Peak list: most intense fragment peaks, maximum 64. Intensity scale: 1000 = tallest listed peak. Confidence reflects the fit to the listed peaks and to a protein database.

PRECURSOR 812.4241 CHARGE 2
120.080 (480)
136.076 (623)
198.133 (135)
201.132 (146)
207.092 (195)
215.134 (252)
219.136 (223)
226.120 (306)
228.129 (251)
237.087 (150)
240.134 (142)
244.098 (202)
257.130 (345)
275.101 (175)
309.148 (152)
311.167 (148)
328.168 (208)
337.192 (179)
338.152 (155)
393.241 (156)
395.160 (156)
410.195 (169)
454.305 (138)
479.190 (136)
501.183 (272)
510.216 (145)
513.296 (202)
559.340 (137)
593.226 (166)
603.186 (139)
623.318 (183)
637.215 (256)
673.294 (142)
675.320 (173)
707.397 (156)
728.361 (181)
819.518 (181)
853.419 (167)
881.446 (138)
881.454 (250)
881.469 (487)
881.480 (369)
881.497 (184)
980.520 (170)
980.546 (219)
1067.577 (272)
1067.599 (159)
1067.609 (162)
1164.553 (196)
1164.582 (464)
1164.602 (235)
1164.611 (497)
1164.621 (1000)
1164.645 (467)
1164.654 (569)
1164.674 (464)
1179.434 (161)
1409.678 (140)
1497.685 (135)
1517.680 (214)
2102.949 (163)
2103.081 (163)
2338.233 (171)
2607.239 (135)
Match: ITMNPSVVQRAFGGF
Estimated confidence: 90%
Alternative assignments: none
Precursor mass error: +6.0 ppm; Share of listed intensity explained: 20%; Bond coverage: 5 of 14; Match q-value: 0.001; Order not fixed by the main ion series: I1-T2, M3-N4, V8-F15
Peaks accounted for: 120.080 -> F immonium | 215.134 -> b2 | 328.168 -> b3-18 | 881.469 -> y8 | 980.520 -> y9 | 1067.577 -> y10 | 1164.621 -> y11 | 1409.678 -> y13

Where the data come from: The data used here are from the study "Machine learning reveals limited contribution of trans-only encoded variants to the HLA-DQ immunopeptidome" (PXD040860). Source species: Homo sapiens. The sample: run type: fraction series; strain: IHW09090; material: HLA-homozygous B lymphoblastoid cells; medium: RPMI with 15% fetal bovine serum and sodium pyruvate; extract: HLA-DQ-bound peptides (SPVL3 antibody affinity eluate); fraction: RP-HPLC fraction 25. Enzyme: none (no digestion step). Mass spectrometer: TripleTOF 5600.